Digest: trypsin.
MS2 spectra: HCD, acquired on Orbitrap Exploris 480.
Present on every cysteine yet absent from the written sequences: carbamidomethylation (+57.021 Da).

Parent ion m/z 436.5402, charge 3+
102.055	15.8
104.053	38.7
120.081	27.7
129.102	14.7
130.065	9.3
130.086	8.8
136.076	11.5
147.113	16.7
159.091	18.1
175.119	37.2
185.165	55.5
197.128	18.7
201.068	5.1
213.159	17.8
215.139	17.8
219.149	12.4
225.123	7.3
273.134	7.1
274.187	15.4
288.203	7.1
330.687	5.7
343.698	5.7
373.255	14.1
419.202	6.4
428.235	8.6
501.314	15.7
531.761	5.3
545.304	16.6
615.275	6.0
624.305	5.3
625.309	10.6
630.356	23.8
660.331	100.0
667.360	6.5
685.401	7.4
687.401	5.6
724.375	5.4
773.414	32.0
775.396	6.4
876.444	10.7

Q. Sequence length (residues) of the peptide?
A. The peptide is 10 residues long.

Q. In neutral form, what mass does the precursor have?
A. That works out to 1306.599 Da: (m/z − 1.00728) × 3.

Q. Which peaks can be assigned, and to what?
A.
104.053	immonium M
159.091	immonium W
147.113	y1
102.055	immonium E
129.102	y1-18
876.444	y7
130.086	y1-17
775.396	y6
330.687	y5^2
531.761	y8^2

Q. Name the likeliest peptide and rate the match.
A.
* MNWTDERVEK (99%)

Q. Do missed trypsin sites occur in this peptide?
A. Missed sites: 1, after R7.

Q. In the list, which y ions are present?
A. y1, y5, y6, y7 and y8.

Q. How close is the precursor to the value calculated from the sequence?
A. Theoretical m/z 436.5398; mass error +0.9 ppm.